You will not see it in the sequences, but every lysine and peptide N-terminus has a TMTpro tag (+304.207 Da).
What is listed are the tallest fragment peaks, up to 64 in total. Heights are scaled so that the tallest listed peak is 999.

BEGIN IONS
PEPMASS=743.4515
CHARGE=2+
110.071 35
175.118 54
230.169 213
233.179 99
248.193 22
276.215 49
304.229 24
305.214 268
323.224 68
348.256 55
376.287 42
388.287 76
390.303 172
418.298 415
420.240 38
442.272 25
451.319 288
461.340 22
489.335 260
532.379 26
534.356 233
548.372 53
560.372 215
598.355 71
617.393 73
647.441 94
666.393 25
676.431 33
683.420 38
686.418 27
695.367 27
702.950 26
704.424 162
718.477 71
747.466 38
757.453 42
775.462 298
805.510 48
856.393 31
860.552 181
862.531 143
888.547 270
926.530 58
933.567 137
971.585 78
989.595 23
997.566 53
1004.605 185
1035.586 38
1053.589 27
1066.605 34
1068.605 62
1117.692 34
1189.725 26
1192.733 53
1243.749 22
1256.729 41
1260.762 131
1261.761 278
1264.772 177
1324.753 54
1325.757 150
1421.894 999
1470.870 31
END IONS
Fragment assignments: 305.214 = cleaved tag; 390.303 = a1; 418.298 = b1; 451.319 = y1; 461.340 = a2; 489.335 = b2; 532.379 = a3; 534.356 = y2-64; 560.372 = b3; 598.355 = y2; 617.393 = b4; 647.441 = y3-64; 676.431 = a5; 686.418 = b5-18; 704.424 = b5; 718.477 = y4-64; 747.466 = a6; 757.453 = b6-18; 775.462 = b6; 805.510 = y5-64; 860.552 = a7; 862.531 = y6-64; 888.547 = b7; 926.530 = y6; 933.567 = y7-64; 971.585 = b8-64; 997.566 = y7; 1004.605 = y8-64; 1035.586 = b8; 1068.605 = y8
Potential peptides:
1. LAAGSAIM[Oxidation]K, 99%
Precursor mass error: +0.2 ppm
Share of listed intensity explained: 57%
Cleavages seen: 8 of 8
Protein: Sister chromatid cohesion protein PDS5 homolog A (Pds5a, Q6A026)
Residues whose order the peaks leave open: none

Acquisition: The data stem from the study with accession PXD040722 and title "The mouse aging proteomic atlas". The material is from Mus musculus. Experimental condition: strain: C57BL/6J; genotype: wild type; mixed in run: ages 6, 15, 24 and 30 months. The peptides come from proteins digested with trypsin. Run on Orbitrap Fusion Lumos.